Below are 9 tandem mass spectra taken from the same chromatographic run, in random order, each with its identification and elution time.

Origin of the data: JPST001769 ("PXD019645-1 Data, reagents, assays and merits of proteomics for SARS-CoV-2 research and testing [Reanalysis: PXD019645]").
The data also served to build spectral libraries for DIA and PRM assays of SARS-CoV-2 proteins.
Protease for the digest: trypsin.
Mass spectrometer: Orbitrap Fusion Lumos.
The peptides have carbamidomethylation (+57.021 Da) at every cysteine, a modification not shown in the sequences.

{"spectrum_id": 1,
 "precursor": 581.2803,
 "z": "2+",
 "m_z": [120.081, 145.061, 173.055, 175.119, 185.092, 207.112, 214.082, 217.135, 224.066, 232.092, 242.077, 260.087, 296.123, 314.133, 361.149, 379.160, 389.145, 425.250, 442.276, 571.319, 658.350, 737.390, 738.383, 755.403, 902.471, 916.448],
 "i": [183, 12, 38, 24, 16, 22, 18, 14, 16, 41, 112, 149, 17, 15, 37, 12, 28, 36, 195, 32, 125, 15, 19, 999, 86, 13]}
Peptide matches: {"DGSFPSEPGLR": "very strong, 99%"}
Peaks accounted for: 120.081 immonium F; 145.061 a2; 173.055 b2; 175.119 y1; 185.092 internal PS; 232.092 a3; 242.077 b3-H2O; 260.087 b3; 296.123 internal PSE-H2O; 314.133 internal PSE; 389.145 b4-H2O; 425.250 y4-NH3; 442.276 y4; 571.319 y5; 658.350 y6; 737.390 y7-H2O; 738.383 y7-NH3; 755.403 y7; 902.471 y8
Retention time: 9.0 min

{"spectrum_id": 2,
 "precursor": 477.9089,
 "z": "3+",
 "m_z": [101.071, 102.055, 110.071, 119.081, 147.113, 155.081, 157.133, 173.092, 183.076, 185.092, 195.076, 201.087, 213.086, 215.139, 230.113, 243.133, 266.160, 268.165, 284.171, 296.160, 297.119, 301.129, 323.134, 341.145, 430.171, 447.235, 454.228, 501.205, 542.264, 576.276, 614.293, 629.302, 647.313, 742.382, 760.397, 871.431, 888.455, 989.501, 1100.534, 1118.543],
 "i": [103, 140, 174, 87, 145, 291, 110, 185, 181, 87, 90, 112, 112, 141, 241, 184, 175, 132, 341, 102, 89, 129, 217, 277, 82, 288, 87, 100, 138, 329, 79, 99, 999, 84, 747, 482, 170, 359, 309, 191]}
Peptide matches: {"EAIETQLAEYHK": "very strong, 99%"}
Peaks accounted for: 101.071 immonium Q; 102.055 a1; 110.071 immonium H; 147.113 y1; 173.092 a2; 183.076 b2-H2O; 201.087 b2; 215.139 internal IE-CO; 230.113 internal TQ; 243.133 internal IE; 266.160 y2-H2O; 284.171 y2; 296.160 b3-H2O; 301.129 internal YH; 430.171 internal EYH; 447.235 y3; 501.205 internal AEYH; 576.276 y4; 629.302 y5-H2O; 647.313 y5; 742.382 y6-H2O; 760.397 y6; 871.431 y7-NH3; 888.455 y7; 989.501 y8; 1100.534 y9-H2O; 1118.543 y9
Retention time: 7.2 min

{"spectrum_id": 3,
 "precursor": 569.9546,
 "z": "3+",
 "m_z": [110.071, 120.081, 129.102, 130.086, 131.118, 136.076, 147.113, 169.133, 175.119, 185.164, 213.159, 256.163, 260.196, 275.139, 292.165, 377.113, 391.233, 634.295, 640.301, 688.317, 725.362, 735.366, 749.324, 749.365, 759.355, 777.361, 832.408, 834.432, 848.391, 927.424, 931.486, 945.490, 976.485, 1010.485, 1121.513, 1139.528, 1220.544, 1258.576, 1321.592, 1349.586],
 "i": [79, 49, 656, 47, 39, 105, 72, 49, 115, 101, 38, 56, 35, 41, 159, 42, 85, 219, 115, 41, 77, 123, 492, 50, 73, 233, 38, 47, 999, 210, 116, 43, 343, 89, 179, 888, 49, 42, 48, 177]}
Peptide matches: {"EERPQHPVSCEVIK": "very strong, 99%"}
Peaks accounted for: 110.071 immonium H; 129.102 y1-H2O; 130.086 y1-NH3; 147.113 y1; 260.196 y2; 640.301 b5; 735.366 y6; 749.365 a6; 759.355 b6-H2O; 777.361 b6; 834.432 y7; 931.486 y8; 1220.544 b10; 1321.592 a11; 1349.586 b11
Retention time: 4.2 min

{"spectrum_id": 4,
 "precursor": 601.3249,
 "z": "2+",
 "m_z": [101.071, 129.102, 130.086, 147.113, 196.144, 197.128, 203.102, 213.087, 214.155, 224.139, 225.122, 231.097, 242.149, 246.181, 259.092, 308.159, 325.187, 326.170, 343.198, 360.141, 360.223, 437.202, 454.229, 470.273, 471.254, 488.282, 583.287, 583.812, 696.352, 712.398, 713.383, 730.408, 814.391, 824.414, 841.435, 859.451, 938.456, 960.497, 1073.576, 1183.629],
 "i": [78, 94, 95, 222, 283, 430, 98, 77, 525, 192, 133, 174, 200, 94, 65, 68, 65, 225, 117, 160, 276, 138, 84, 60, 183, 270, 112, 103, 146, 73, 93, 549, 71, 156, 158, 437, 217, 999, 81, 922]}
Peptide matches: {"QLTEELQNVK": "very strong, 99%"}
Peaks accounted for: 101.071 a1; 129.102 y1-H2O; 130.086 y1-NH3; 147.113 y1; 203.102 internal TE-CO; 213.087 internal TE-H2O; 214.155 a2; 224.139 b2-H2O; 225.122 b2-NH3; 231.097 internal TE; 242.149 b2; 246.181 y2; 259.092 internal EE; 325.187 b3-H2O; 326.170 b3-NH3; 343.198 b3; 360.141 internal TEE; 360.223 y3; 454.229 b4-H2O; 470.273 y4-H2O; 471.254 y4-NH3; 488.282 y4; 696.352 b6-H2O; 712.398 y6-H2O; 713.383 y6-NH3; 730.408 y6; 824.414 b7-H2O; 841.435 y7-H2O; 859.451 y7; 938.456 b8-H2O; 960.497 y8; 1073.576 y9
Retention time: 7.5 min

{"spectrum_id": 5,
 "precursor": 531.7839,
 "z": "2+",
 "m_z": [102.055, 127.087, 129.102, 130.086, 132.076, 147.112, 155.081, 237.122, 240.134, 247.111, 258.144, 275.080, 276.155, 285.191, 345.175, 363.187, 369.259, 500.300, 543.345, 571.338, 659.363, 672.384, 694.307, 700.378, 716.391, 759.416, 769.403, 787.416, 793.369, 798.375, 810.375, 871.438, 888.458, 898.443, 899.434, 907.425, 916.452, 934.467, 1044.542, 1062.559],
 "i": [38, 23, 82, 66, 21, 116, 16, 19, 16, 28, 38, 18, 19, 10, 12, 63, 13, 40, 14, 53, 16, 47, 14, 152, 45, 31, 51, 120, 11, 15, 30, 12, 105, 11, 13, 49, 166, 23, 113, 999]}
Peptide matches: {"RLVMAESEK": "very strong, 99%"}
Peaks accounted for: 102.055 immonium E; 129.102 y1-H2O; 130.086 y1-NH3; 147.112 y1; 258.144 y2-H2O; 276.155 y2; 345.175 y3-H2O; 363.187 y3; 369.259 b3; 500.300 b4; 543.345 a5; 571.338 b5; 672.384 a6; 694.307 y6; 700.378 b6; 759.416 a7; 769.403 b7-H2O; 787.416 b7; 793.369 y7; 888.458 a8; 898.443 b8-H2O; 899.434 b8-NH3; 916.452 b8; 1062.559 prec
Retention time: 3.5 min

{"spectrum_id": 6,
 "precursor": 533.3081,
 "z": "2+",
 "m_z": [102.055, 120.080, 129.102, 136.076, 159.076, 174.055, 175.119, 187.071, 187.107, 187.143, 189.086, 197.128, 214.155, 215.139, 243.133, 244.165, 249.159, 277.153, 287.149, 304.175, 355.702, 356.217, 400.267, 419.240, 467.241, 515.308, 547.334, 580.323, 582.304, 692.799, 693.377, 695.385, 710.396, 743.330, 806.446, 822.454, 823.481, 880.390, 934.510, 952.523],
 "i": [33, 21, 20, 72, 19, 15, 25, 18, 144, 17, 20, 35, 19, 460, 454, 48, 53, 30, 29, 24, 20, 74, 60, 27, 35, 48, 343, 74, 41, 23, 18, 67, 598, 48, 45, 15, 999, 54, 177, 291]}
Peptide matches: {"LELYFRPK": "very strong, 99%"}
Peaks accounted for: 102.055 immonium E; 120.080 immonium F; 129.102 y1-H2O; 136.076 immonium Y; 215.139 a2; 243.133 b2; 244.165 y2; 249.159 internal LY-CO; 277.153 internal LY; 304.175 internal FR; 355.702 y5++; 356.217 b3; 400.267 y3; 467.241 internal YFR; 547.334 y4; 580.323 internal LYFR; 693.377 y5-NH3; 710.396 y5; 822.454 b6; 823.481 y6; 934.510 y7-H2O; 952.523 y7
Retention time: 8.5 min

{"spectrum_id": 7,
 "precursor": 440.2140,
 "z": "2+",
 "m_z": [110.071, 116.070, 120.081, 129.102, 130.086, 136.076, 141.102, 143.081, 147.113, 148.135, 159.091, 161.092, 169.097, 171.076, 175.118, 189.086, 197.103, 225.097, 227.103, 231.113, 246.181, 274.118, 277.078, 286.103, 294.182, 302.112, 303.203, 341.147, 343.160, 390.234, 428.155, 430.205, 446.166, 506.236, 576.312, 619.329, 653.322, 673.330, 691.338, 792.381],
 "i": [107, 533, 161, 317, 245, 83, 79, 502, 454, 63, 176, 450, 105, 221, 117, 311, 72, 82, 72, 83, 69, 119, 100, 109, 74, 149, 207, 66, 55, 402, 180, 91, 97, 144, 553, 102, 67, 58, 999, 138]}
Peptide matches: {"STDWSGVK": "very strong, 99%"}
Peaks accounted for: 129.102 y1-H2O; 130.086 y1-NH3; 147.113 y1; 159.091 immonium W; 161.092 a2; 171.076 b2-H2O; 189.086 b2; 246.181 y2; 274.118 internal WS; 286.103 b3-H2O; 302.112 internal DW; 303.203 y3; 390.234 y4; 430.205 internal WSGV; 446.166 internal DWSG; 576.312 y5; 673.330 y6-H2O; 691.338 y6; 792.381 y7
Retention time: 5.4 min

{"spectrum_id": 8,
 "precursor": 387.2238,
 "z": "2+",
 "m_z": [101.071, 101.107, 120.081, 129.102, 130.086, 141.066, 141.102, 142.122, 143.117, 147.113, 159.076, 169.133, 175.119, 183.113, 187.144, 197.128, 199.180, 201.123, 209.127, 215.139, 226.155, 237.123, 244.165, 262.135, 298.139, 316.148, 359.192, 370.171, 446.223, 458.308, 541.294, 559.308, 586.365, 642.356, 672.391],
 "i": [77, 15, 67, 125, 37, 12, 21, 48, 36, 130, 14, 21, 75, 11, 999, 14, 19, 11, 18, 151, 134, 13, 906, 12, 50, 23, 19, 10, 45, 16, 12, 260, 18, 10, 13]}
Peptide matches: {"TLLPSDK": "very strong, 98%"}
Peaks accounted for: 101.107 immonium K; 129.102 y1-H2O; 130.086 y1-NH3; 147.113 y1; 187.144 a2; 197.128 b2-H2O; 215.139 b2; 446.223 y4; 541.294 y5-H2O; 559.308 y5; 672.391 y6
Retention time: 5.3 min

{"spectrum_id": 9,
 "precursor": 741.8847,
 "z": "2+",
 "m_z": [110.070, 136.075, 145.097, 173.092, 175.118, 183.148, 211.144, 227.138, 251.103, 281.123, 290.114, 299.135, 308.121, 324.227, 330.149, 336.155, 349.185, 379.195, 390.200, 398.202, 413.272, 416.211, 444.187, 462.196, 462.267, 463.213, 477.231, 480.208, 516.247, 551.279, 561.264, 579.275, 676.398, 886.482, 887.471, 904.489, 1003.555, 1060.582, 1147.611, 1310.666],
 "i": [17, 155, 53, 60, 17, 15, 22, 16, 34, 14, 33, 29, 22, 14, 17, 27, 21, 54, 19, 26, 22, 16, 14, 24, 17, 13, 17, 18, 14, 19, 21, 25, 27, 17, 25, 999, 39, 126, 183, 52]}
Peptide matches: {"TAYSGVPMTILSSR": "very strong, 99%"}
Peaks accounted for: 136.075 immonium Y; 145.097 a2; 173.092 b2; 175.118 y1; 251.103 internal YS; 290.114 internal YSG-H2O; 308.121 internal YSG; 330.149 internal PMT; 336.155 b3; 349.185 y3; 462.196 b5-H2O; 462.267 y4; 480.208 b5; 551.279 a6; 561.264 b6-H2O; 579.275 b6; 676.398 y6; 886.482 y8-H2O; 887.471 y8-NH3; 904.489 y8; 1003.555 y9; 1060.582 y10; 1147.611 y11; 1310.666 y12
Retention time: 12.0 min